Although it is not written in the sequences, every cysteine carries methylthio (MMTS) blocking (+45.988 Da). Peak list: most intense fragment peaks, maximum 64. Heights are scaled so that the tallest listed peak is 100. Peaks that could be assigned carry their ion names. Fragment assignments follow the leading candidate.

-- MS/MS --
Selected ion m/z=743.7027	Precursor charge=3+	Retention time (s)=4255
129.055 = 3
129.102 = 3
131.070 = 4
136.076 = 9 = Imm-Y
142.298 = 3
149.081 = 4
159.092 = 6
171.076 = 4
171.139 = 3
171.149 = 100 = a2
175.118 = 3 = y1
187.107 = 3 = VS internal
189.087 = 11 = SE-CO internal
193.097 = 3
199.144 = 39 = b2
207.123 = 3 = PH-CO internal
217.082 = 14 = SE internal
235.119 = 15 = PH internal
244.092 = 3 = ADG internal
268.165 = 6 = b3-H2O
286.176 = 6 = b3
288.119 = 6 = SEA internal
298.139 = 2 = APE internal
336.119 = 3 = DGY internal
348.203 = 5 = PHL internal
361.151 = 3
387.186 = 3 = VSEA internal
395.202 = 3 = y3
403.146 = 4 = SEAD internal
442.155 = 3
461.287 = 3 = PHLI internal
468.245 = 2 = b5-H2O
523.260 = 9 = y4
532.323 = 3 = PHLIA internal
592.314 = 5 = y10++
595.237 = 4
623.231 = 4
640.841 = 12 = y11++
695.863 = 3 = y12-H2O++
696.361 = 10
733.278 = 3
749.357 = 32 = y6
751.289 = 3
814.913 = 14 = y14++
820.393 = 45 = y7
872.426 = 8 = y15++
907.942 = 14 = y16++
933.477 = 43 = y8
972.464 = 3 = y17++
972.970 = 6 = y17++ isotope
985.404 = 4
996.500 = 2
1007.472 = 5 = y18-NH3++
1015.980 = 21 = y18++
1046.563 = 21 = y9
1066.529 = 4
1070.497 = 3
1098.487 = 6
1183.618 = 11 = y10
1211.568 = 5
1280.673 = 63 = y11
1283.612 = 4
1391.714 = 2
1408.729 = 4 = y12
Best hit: VVSEADGYQPHLIAPEQGYR (99%)
Mods: none | Chemical formula: C99H149N27O32 | Precursor mass error: +0.0 ppm | Backbone bonds with an ion: 15 of 19 | Neutral mass: 2228.086 Da | Stretches of unproven order: G7-Y8, P15-E16, G18-Y19

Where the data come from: Sample origin: Marchantia polymorpha. Protein digestion was performed with trypsin. The instrument in this experiment was Orbitrap Exploris 480; ions were fragmented by HCD.